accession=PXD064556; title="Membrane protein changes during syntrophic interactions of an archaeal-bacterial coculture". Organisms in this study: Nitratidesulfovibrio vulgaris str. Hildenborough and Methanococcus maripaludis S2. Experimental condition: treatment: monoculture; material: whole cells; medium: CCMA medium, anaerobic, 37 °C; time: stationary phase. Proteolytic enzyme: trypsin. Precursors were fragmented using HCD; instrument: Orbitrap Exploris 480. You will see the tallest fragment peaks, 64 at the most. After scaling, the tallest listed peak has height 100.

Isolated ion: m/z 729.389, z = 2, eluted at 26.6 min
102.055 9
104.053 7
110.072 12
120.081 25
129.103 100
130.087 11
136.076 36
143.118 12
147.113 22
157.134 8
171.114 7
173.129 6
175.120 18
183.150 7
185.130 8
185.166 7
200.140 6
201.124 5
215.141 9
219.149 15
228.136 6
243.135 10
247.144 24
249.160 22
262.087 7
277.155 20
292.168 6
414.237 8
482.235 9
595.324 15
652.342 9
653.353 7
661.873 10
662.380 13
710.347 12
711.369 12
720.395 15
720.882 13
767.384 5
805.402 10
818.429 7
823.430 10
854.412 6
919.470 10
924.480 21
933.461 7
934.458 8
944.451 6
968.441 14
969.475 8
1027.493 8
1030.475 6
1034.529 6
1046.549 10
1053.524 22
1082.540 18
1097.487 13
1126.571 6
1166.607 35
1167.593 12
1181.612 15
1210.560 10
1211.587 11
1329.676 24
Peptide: KYLETLDYSLGR (0.99)
Modifications: none
Monoisotopic mass: 1456.7562 Da
Cleavages seen: 8 of 11
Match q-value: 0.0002
Precursor neutral mass: 1456.763 Da
Stretches of unproven order: Y8-G11
Annotated peaks: 175.120 = y1, 595.324 = y5, 710.347 = y6, 823.430 = y7, 924.480 = y8, 1053.524 = y9, 1166.607 = y10, 1329.676 = y11, 292.168 = b2, 720.882 = precursor-NH3++, 102.055 = immonium E, 136.076 = immonium Y
Further peaks fit a co-eluting peptide: YLVYTTEEQLAK [z=2] - 147.113 = y1, 277.155 = b2, 818.429 = y7, 919.470 = y8, 1082.540 = y9, 1181.612 = y10